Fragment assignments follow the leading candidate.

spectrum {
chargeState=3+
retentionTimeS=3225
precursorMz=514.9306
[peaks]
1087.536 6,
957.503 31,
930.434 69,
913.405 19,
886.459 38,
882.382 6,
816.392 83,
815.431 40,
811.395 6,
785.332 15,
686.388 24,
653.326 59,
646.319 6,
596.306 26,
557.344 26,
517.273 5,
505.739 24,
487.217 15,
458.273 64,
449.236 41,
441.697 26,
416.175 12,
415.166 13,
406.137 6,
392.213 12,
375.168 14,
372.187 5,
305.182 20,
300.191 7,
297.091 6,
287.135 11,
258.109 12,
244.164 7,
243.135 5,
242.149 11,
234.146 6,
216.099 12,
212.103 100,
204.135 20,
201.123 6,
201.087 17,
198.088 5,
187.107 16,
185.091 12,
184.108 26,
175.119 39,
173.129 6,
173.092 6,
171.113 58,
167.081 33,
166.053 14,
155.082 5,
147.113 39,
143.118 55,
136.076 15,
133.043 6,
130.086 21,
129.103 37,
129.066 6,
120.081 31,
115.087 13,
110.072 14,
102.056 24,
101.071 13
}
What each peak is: y1 +R (175.119); y3 +PK[Carboxymethyl] (458.273); y4 +V (557.344); y5 +E (686.388); y6 +E (815.431); y7 +A (886.459); y8 +A (957.503); b2 +VA (171.113); b3 +A (242.149); a2 (143.118); internal ASG-H2O (198.088); internal ASG (216.099); internal GAE (258.109); internal AASG (287.135); imm E (102.056)
Sequence: VAASGAEAAEEVPK[Carboxymethyl]R
Confidence in the match: moderate

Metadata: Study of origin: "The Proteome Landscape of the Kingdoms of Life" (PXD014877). The proteins had been digested by trypsin. MS2 spectra: HCD, acquired on Q Exactive.